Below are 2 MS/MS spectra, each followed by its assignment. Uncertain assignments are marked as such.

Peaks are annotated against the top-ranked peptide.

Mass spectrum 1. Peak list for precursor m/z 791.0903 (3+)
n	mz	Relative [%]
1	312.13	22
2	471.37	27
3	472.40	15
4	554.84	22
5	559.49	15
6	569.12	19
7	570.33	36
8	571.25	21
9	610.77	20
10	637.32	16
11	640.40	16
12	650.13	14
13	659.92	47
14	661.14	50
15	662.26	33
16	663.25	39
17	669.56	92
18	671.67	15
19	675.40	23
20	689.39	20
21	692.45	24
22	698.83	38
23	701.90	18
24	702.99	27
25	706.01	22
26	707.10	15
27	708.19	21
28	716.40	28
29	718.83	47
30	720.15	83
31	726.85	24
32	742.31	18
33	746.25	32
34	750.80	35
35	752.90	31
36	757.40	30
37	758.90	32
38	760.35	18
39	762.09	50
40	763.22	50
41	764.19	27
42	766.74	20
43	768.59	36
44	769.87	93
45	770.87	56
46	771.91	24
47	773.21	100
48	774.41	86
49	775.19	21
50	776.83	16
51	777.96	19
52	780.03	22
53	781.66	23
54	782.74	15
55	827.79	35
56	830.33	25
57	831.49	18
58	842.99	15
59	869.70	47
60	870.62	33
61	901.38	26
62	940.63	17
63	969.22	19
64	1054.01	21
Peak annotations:
m/z 471.37: y4
m/z 570.33: y5
m/z 659.92: b12++
m/z 669.56: y6
m/z 706.01: y13++
m/z 716.40: b13++
m/z 720.15: y20+++
m/z 768.59: y7
m/z 827.79: y15++
m/z 842.99: b16-H2O++
m/z 869.70: y8
m/z 870.62: y8 M+1
m/z 901.38: y16++ or b17++
m/z 940.63: y9
Suggested sequence: VDGDALM[+15.9949]KDVEEIATVVVAKPR
Chance of being right: 0.99
Other possibilities: n/a

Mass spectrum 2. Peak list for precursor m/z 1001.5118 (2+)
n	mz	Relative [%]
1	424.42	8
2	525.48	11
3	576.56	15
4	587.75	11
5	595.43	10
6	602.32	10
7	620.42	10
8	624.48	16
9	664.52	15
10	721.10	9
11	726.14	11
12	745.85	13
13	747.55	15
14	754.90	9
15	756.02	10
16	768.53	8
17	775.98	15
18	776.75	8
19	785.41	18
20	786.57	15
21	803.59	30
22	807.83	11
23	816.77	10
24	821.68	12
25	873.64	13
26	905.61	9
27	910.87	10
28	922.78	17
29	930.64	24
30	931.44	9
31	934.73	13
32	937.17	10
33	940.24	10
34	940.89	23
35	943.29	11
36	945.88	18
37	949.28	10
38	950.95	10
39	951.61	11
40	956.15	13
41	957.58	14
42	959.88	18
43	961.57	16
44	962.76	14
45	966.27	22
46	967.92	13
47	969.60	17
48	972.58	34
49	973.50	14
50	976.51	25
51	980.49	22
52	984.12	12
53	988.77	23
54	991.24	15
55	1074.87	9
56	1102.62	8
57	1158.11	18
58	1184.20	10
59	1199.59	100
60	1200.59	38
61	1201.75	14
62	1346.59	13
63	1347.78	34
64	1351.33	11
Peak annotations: none
Suggested sequence: unassigned

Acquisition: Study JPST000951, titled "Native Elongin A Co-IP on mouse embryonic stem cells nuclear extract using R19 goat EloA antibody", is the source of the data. The biological material was derived from Mus musculus. Nuclear extract IP with goat anti-EloA (R-19) on protein G beads; SDS-PAGE, 5 gel sections, in-gel trypsin digestion; C18 reverse-phase nanoLC, LTQ Orbitrap Velos Pro; Sequest search, 1% FDR. Conditions of this sample: strain: embryonic stem cells; material: nuclear extract; genotype: wild type; treatment: anti-Elongin A antibody pull-down; extract: co-immunoprecipitation, in-gel trypsin digest. The digest was prepared with trypsin. Spectra were acquired by CID fragmentation; the instrument was LTQ Orbitrap Velos. Fragment m/z values are accurate only to about 0.5.